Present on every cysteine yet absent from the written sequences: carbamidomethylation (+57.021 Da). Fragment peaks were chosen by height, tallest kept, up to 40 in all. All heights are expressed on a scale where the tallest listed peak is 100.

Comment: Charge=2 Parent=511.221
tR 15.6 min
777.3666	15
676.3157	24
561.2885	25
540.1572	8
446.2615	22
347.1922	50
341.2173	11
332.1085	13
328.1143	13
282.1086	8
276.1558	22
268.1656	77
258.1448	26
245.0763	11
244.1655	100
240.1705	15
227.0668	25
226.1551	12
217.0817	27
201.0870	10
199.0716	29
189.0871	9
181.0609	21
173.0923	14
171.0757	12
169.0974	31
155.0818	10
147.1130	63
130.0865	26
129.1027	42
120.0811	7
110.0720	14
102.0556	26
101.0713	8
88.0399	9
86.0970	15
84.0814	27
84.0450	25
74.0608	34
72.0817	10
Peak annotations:
* 147.1130 = y1 +K
* 276.1558 = y2 +E
* 347.1922 = y3 +A
* 446.2615 = y4 +V
* 561.2885 = y5 +D
* 676.3157 = y6 +D
* 777.3666 = y7 +T
* 245.0763 = b2 +ED
* 129.1027 = y1-H2O
* 130.0865 = y1-NH3
* 258.1448 = y2-H2O
* 227.0668 = b2-H2O
* 328.1143 = b3-H2O
* 102.0556 = a1
* 217.0817 = a2
* 173.0923 = AE-CO internal
* 201.0870 = AE internal
* 332.1085 = DTD internal
* 72.0817 = immonium V
* 74.0608 = immonium T
* 84.0450 = immonium E-H2O
* 84.0814 = immonium K-NH3
* 88.0399 = immonium D
Proposed peptides:
#1 EDTDDVAEK | firm, 99%
Intensity explained: 59%; Backbone bonds with an ion: 7 of 8; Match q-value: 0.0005; Protein: DIOX_N domain-containing protein (lin-40, O61907); Residues: 127-135; Species: Caenorhabditis elegans; Order taken from the database: E1-D2

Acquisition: The study's record names Caenorhabditis elegans and Homo sapiens. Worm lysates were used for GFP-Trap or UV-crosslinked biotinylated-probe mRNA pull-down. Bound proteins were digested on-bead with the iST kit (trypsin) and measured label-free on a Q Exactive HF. The peptides come from proteins digested with trypsin. These are HCD spectra acquired on Q Exactive HF.